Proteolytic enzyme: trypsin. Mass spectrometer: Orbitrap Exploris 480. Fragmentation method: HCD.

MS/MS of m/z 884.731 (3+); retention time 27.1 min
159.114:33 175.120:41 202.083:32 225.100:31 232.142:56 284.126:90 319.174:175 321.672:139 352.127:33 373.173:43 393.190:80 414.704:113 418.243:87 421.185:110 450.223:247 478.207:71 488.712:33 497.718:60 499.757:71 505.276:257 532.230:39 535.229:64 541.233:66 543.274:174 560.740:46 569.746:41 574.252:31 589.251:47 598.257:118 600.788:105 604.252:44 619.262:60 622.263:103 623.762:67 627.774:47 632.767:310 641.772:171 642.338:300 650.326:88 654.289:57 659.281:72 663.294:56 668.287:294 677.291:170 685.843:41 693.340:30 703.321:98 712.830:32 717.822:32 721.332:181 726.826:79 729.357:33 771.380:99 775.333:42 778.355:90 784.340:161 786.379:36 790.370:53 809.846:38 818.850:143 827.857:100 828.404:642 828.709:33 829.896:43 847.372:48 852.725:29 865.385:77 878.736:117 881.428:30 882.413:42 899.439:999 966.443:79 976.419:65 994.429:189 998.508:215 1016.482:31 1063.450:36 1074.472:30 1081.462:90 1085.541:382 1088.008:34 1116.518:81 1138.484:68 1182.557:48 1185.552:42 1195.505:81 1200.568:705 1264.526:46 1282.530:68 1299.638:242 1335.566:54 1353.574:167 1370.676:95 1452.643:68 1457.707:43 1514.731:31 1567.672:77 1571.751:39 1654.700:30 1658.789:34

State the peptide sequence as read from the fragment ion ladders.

The precursor is at m/z 884.731, its charge is 3+, and its neutral mass is 2651.171 Da.

y series, reading in from the C-terminus, initial value water plus a proton (19.018):
y1 175.120: +156.102 = R
y2 232.142: +57.022 = G
y3 319.174: +87.032 = S
y4 418.243: +99.069 = V
y5 505.276: +87.033 = S
y6 642.338: +137.062 = H
y7 771.380: +129.042 = E
y8 828.404: +57.024 = G
y9 899.439: +71.035 = A
y10 998.508: +99.069 = V
y11 1085.541: +87.033 = S
y12 1200.568: +115.027 = D
y13 1299.638: +99.070 = V
y14 1370.676: +71.038 = A
y15 1457.707: +87.031 = S
y16 1514.731: +57.024 = G
y17 1571.751: +57.020 = G
y18 1658.789: +87.038 = S
Final y -> MH+: 993.39 = a gap, not read here

Reading the b ions from the N-terminus, with a proton (1.007) as the start:
b? 284.126: +283.119 = a mass that would fit P + W
b? 421.185: +137.059 = H
b? 478.207: +57.022 = G
b? 535.229: +57.022 = G
b? 622.263: +87.034 = S
b? 721.332: +99.069 = V
b? 778.355: +57.023 = G
b? 865.385: +87.030 = S
b? 994.429: +129.044 = E
b? 1081.462: +87.033 = S
b? 1138.484: +57.022 = G
b? 1195.505: +57.021 = G
b? 1282.530: +87.025 = S
b? 1353.574: +71.044 = A
b? 1452.643: +99.069 = V
b? 1567.672: +115.029 = D
b? 1654.700: +87.028 = S

Combined: <283.119>HGGSVGSESGGSAVDSVAGEHSVSGR. These steps give only the mass of each gap.

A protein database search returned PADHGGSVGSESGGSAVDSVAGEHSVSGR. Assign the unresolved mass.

Gap 283.119 -> PAD (283.117)
Whole peptide: calculated 2651.181 Da, measured 2651.171.

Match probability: 0.99
Fragment annotation:
175.120  y1
232.142  y2
319.174  y3
418.243  y4
505.276  y5
642.338  y6
321.672  y6++
771.380  y7
828.404  y8
414.704  y8++
899.439  y9
450.223  y9++
998.508  y10
499.757  y10++
1085.541  y11
543.274  y11++
1200.568  y12
600.788  y12++
1299.638  y13
650.326  y13++
1370.676  y14
685.843  y14++
1457.707  y15
729.357  y15++
1514.731  y16
1571.751  y17
786.379  y17++
1658.789  y18
829.896  y18++
966.443  y21++
1088.008  y24++
1116.518  y25++
790.370  y26+++
828.709  y27+++
284.126  b3
421.185  b4
478.207  b5
535.229  b6
622.263  b7
721.332  b8
778.355  b9
865.385  b10
994.429  b11
497.718  b11++
1081.462  b12
541.233  b12++
1138.484  b13
569.746  b13++
1195.505  b14
598.257  b14++
1282.530  b15
641.772  b15++
1353.574  b16
677.291  b16++
1452.643  b17
726.826  b17++
1567.672  b18
784.340  b18++
1654.700  b19
827.857  b19++
1074.472  b24++
881.428  y9-H2O
882.413  y9-NH3
1182.557  y12-H2O
604.252  b7-H2O
703.321  b8-H2O
847.372  b10-H2O
976.419  b11-H2O
488.712  b11-H2O++
1063.450  b12-H2O
532.230  b12-H2O++
560.740  b13-H2O++
589.251  b14-H2O++
1264.526  b15-H2O
632.767  b15-H2O++
1335.566  b16-H2O
668.287  b16-H2O++
717.822  b17-H2O++
775.333  b18-H2O++
818.850  b19-H2O++
393.190  a4
693.340  a8
878.736  prec-H2O+++
202.083  internal GGS
225.100  internal HS
373.173  internal VGSE